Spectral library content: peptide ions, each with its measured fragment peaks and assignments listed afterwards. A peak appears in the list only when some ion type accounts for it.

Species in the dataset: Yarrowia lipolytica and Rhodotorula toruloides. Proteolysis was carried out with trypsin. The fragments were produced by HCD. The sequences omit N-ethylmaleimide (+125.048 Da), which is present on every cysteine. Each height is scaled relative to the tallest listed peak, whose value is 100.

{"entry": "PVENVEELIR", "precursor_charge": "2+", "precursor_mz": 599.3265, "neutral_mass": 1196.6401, "m_z": [169.132, 175.117, 197.127, 659.371, 872.483, 1001.525, 1100.592], "h": [48, 17, 19, 24, 24, 100, 30], "ann": ["a2", "y1", "b2", "y5", "y7", "y8", "y9"]}
Certainty: 99%

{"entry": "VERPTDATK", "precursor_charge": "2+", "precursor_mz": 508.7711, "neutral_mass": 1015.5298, "m_z": [129.101, 130.086, 147.112, 201.123, 230.149, 248.160, 319.197, 385.216, 394.714, 435.718, 499.766, 500.258, 632.324, 698.345, 769.382, 788.417, 852.417, 870.429], "h": [40, 34, 51, 10, 8, 22, 51, 16, 10, 5, 46, 6, 17, 100, 52, 5, 17, 74], "ann": ["y1-H2O", "y1-NH3", "y1", "a2", "y2-H2O", "y2", "y3", "b3", "y7^2+", "b8^2+", "precursor-H2O^2+", "precursor-NH3^2+", "y6", "b6", "b7", "y7", "b8-H2O", "b8"]}
Certainty: 99%